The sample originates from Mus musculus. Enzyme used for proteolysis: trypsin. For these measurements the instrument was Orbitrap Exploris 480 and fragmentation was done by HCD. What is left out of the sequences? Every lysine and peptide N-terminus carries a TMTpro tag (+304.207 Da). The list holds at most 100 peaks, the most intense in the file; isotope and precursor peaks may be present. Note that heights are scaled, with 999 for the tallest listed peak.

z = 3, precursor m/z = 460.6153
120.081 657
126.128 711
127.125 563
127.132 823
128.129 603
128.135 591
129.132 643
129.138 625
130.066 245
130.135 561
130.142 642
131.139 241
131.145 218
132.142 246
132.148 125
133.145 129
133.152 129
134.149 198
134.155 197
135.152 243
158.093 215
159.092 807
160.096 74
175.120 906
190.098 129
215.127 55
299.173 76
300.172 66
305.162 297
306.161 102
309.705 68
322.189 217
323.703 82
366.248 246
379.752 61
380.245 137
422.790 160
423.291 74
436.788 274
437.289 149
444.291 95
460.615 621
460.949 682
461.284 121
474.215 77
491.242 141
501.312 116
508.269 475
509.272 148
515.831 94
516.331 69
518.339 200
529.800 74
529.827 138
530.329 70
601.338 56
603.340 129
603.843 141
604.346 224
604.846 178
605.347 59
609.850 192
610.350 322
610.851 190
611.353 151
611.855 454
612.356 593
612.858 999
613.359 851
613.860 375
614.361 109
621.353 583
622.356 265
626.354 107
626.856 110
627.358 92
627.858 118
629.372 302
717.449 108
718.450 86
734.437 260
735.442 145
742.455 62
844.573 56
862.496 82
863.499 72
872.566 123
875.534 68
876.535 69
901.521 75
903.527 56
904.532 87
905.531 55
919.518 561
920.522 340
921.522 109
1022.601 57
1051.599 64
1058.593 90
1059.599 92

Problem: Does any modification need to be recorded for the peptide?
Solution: No, none.

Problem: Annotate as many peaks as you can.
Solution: 175.12: y(1) +R; 322.19: y(2) +F; 508.27: y(3) +W; 621.35: y(4) +L; 734.44: y(5) +I; 862.50: y(6) +Q; 919.52: y(7) +G; 518.34: b(2) +RG; 323.70: b(3)²⁺ +Q; 380.25: b(4)²⁺ +I; 872.57: b(5) +L; 436.79: b(5)²⁺; 529.83: b(6)²⁺ +W; 158.09: y(1)-NH3; 305.16: y(2)-NH3; 491.24: y(3)-NH3; 603.34: y(4)-H2O; 501.31: b(2)-NH3; 629.37: b(3)-NH3; 742.46: b(4)-NH3; 844.57: a(5); 460.62: prec³⁺; 299.17: internal GQI; 300.17: internal LW; 120.08: Imm-F; 159.09: Imm-W; 126.13: tag reporter; 127.13: tag reporter; 127.13: tag reporter; 128.13: tag reporter; 128.14: tag reporter; 129.13: tag reporter; 129.14: tag reporter; 130.14: tag reporter; 130.14: tag reporter; 131.14: tag reporter; 131.15: tag reporter; 132.14: tag reporter; 132.15: tag reporter; 133.15: tag reporter; 133.15: tag reporter; 134.15: tag reporter; 134.16: tag reporter; 135.15: tag reporter; 160.10: Imm-W+i; 437.29: b(5)²⁺+i; 460.95: prec³⁺+i; 461.28: prec³⁺+2i; 509.27: y(3)+i; 530.33: b(6)²⁺+i; 622.36: y(4)+i; 735.44: y(5)+i; 863.50: y(6)+i; 920.52: y(7)+i; 921.52: y(7)+2i

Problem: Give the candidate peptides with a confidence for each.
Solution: RGQILWFR - 99%

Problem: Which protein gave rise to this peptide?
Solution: Plasma membrane calcium-transporting ATPase 2 (Atp2b2, Q9R0K7), residues 1080 to 1087; it is shared, with other genes numbering 2.

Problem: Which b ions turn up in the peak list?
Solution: b2, b3, b4, b5 and b6.

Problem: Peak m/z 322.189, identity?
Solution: Ion y(2) is the peak at m/z 322.189: the last 2 residues (FR), charge 1+.

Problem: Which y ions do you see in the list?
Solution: y1, y2, y3, y4, y5, y6 and y7.